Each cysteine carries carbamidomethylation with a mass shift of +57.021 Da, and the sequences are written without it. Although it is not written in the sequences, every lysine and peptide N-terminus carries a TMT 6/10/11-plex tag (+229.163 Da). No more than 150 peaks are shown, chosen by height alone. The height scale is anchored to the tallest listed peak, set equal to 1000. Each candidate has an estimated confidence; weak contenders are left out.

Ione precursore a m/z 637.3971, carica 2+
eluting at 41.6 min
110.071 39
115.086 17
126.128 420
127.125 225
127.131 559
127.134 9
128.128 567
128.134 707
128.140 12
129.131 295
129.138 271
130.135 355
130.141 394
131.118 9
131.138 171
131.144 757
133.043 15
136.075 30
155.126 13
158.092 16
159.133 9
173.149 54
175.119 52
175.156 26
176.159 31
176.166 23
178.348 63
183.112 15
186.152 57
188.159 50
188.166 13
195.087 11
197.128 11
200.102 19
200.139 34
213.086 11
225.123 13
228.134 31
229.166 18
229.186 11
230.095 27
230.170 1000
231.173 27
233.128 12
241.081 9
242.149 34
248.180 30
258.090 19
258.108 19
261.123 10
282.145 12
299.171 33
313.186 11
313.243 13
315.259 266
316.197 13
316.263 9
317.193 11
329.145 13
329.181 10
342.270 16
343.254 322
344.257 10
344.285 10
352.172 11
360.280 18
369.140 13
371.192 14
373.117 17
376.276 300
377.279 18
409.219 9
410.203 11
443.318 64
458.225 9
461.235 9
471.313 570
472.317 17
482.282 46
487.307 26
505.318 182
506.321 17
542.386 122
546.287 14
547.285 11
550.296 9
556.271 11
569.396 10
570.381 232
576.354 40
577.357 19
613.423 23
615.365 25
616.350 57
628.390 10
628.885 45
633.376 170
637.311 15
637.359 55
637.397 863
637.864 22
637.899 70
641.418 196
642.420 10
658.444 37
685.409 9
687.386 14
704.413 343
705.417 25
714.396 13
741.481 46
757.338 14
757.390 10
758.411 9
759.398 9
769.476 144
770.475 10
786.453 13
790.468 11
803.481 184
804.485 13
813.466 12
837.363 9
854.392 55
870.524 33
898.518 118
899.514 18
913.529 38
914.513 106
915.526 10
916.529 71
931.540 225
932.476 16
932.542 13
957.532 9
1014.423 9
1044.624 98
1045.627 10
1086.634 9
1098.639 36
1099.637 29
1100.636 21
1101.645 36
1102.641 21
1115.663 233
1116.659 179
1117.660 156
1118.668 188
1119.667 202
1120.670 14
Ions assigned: 376.276 -> y1 +K; 505.318 -> y2 +E; 633.376 -> y3 +Q; 704.413 -> y4 +A; 803.481 -> y5 +V; 931.540 -> y6 +Q; 343.254 -> b1 +I; 471.313 -> b2 +Q; 570.381 -> b3 +V; 641.418 -> b4 +A; 769.476 -> b5 +Q; 898.518 -> b6 +E; 487.307 -> y2-H2O; 615.365 -> y3-H2O; 616.350 -> y3-NH3; 687.386 -> y4-NH3; 786.453 -> y5-NH3; 913.529 -> y6-H2O; 914.513 -> y6-NH3; 315.259 -> a1; 443.318 -> a2; 542.386 -> a3; 613.423 -> a4; 741.481 -> a5; 870.524 -> a6; 628.390 -> p-H2O 2+; 628.885 -> p-NH3 2+; 637.397 -> p 2+; 200.102 -> int AQ; 200.139 -> int QV-CO; 228.134 -> int QV; 258.108 -> int QE; 299.171 -> int QVA; 329.145 -> int AQE; 230.170 -> tag ion; 126.128 -> tag reporter; 127.125 -> tag reporter; 127.131 -> tag reporter; 127.134 -> tag reporter; 128.128 -> tag reporter; 128.134 -> tag reporter; 128.140 -> tag reporter; 129.131 -> tag reporter; 129.138 -> tag reporter; 130.135 -> tag reporter; 130.141 -> tag reporter; 131.138 -> tag reporter; 131.144 -> tag reporter; 231.173 -> tag ion isotope; 316.263 -> a1 isotope; 344.257 -> b1 isotope; 377.279 -> y1 isotope; 472.317 -> b2 isotope; 506.321 -> y2 isotope; 637.899 -> p 2+ isotope; 642.420 -> b4 isotope; 705.417 -> y4 isotope; 770.475 -> b5 isotope; 804.485 -> y5 isotope; 899.514 -> b6 isotope; 932.542 -> y6 isotope
Peptide: IQVAQEK
How sure: 99%
Modified residues: only the fixed ones
Molecular formula: C51[13C]8H102N12[15N]2O16
Backbone bonds with an ion: 6 of 6
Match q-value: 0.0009
From protein: Serine/threonine-protein kinase 10 (STK10, O94804)
Position in protein: 422-428
Taxon: Homo sapiens

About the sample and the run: Organisms in this study: Homo sapiens and Mus musculus. Conditions of this sample: material: patient-derived xenograft tumor; clinical group: ER-positive breast cancer; fraction: 04. The proteins had been digested by trypsin. Acquisition details: instrument LTQ Orbitrap, fragmentation HCD.